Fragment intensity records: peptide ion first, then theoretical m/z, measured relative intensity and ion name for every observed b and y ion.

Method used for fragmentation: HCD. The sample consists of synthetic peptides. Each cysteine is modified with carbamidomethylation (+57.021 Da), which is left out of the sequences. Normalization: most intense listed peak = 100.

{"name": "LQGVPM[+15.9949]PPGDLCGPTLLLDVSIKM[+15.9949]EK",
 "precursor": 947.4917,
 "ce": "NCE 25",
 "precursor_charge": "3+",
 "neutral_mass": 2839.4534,
 "msms": [[147.113,8,"y1"],[242.150,41,"b2"],[299.171,59,"b3"],[398.240,53,"b4"],[423.191,5,"y3"],[425.739,4,"y7 2+"],[483.252,3,"y8 2+"],[551.286,5,"y4"],[596.336,3,"y10 2+"],[642.328,15,"b6"],[739.381,6,"b7"],[751.402,7,"y6"],[780.439,3,"y14 2+"],[850.470,5,"y7"],[860.455,5,"y15 2+"],[893.455,4,"b9"],[916.997,5,"y16 2+"],[965.497,6,"y8"],[974.510,5,"y17 2+"],[1051.547,11,"y19 2+"],[1078.581,10,"y9"],[1100.074,88,"y20 2+"],[1173.591,8,"y21 2+"],[1191.665,9,"y10"],[1222.118,100,"y22 2+"],[1281.597,5,"b12"],[1300.163,7,"y24 2+"],[1347.681,5,"b25 2+"]]}

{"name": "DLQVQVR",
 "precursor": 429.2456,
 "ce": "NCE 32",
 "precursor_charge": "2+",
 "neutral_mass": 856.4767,
 "msms": [[175.119,23,"y1"],[229.118,20,"b2"],[274.187,13,"y2"],[315.190,1,"y5 2+"],[357.177,8,"b3"],[371.732,1,"y6 2+"],[402.246,38,"y3"],[456.245,1,"b4"],[501.314,83,"y4"],[629.373,100,"y5"],[742.457,1,"y6"]]}

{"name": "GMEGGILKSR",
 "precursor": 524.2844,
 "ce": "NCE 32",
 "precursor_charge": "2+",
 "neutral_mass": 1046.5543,
 "msms": [[175.119,13,"y1"],[189.069,45,"b2"],[262.151,19,"y2"],[308.711,3,"y5 2+"],[318.112,7,"b3"],[337.221,7,"y6 2+"],[365.732,37,"y7 2+"],[375.133,2,"b4"],[390.246,25,"y3"],[430.253,62,"y8 2+"],[432.155,4,"b5"],[495.774,18,"y9 2+"],[503.330,49,"y4"],[545.239,2,"b6"],[616.414,12,"y5"],[658.323,2,"b7"],[673.436,27,"y6"],[730.457,100,"y7"],[859.500,84,"y8"]]}

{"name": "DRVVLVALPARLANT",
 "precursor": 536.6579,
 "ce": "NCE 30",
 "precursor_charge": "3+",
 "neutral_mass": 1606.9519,
 "msms": [[120.066,7,"y1"],[234.108,2,"y2"],[272.135,1,"b2"],[292.182,1,"b5 2+"],[341.716,6,"b6 2+"],[371.714,30,"y7 2+"],[377.235,9,"b7 2+"],[428.256,2,"y8 2+"],[470.272,4,"b4"],[574.331,2,"y5"],[583.356,21,"b5"],[595.872,2,"b11 2+"],[645.368,5,"y6"],[652.414,1,"b12 2+"],[682.425,30,"b6"],[687.933,5,"b13 2+"],[742.421,100,"y7"],[744.954,7,"b14 2+"],[753.462,79,"b7"],[855.505,4,"y8"],[866.546,15,"b8"],[926.542,4,"y9"]]}

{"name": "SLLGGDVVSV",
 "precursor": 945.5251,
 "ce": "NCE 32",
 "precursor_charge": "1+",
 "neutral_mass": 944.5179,
 "msms": [[118.086,1,"y1"],[201.123,49,"b2"],[205.118,10,"y2"],[304.187,8,"y3"],[314.207,37,"b3"],[371.229,12,"b4"],[403.255,2,"y4"],[543.277,100,"b6"],[575.304,1,"y6"],[632.325,1,"y7"],[642.346,67,"b7"],[741.414,16,"b8"],[745.409,5,"y8"],[828.446,4,"b9"]]}

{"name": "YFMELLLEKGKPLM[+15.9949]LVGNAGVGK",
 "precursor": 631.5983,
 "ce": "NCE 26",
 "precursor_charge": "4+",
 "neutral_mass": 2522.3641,
 "msms": [[147.113,1,"y1"],[204.134,3,"y2"],[303.203,1,"y3"],[311.139,16,"b2"],[360.224,1,"y4"],[431.261,1,"y5"],[442.180,1,"b3"],[495.625,1,"y15 3+"],[545.304,1,"y6"],[570.638,1,"b14 3+"],[571.222,1,"b4"],[576.334,1,"y17 3+"],[586.329,3,"y12 2+"],[602.326,6,"y7"],[608.333,1,"b15 3+"],[614.029,2,"y18 3+"],[641.356,1,"b16 3+"],[650.376,1,"y13 2+"],[651.724,7,"y19 3+"],[678.887,4,"y14 2+"],[684.306,1,"b5"],[694.738,15,"y20 3+"],[701.394,3,"y8"],[722.056,1,"b19 3+"],[738.418,100,"y21 3+"],[742.935,4,"y15 2+"],[787.441,31,"y22 3+"],[797.390,1,"b6"],[807.456,5,"y16 2+"],[814.478,2,"y9"],[863.998,6,"y17 2+"],[920.540,3,"y18 2+"],[961.530,1,"b16 2+"],[977.082,2,"y19 2+"],[1041.603,1,"y20 2+"],[1047.062,1,"b18 2+"],[1171.650,1,"y12"]]}

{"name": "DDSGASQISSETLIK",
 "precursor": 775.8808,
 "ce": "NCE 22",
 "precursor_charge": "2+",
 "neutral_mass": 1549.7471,
 "msms": [[147.113,22,"y1"],[231.061,8,"b2"],[260.197,11,"y2"],[318.093,7,"b3"],[373.281,7,"y3"],[375.115,9,"b4"],[446.152,43,"b5"],[474.329,10,"y4"],[533.184,14,"b6"],[553.309,2,"y10 2+"],[603.371,3,"y5"],[617.338,5,"y12 2+"],[660.854,33,"y13 2+"],[661.242,20,"b7"],[690.403,19,"y6"],[718.367,1,"y14 2+"],[774.326,36,"b8"],[777.435,100,"y7"],[861.358,7,"b9"],[890.519,62,"y8"],[1018.578,37,"y9"],[1077.433,2,"b11"],[1105.610,81,"y10"],[1176.647,13,"y11"],[1178.481,1,"b12"],[1233.668,15,"y12"],[1291.565,4,"b13"],[1320.701,4,"y13"],[1404.649,12,"b14"]]}

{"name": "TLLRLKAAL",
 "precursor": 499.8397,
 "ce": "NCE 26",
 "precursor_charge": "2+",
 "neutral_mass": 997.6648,
 "msms": [[132.102,22,"y1"],[203.139,40,"y2"],[215.139,39,"b2"],[274.176,15,"y3"],[363.255,7,"b6 2+"],[392.774,9,"y7 2+"],[398.774,44,"b7 2+"],[402.271,5,"y4"],[434.292,100,"b8 2+"],[449.316,12,"y8 2+"],[484.324,11,"b4"],[597.408,8,"b5"],[671.456,10,"y6"],[725.503,66,"b6"],[784.540,52,"y7"],[796.540,49,"b7"],[867.577,9,"b8"]]}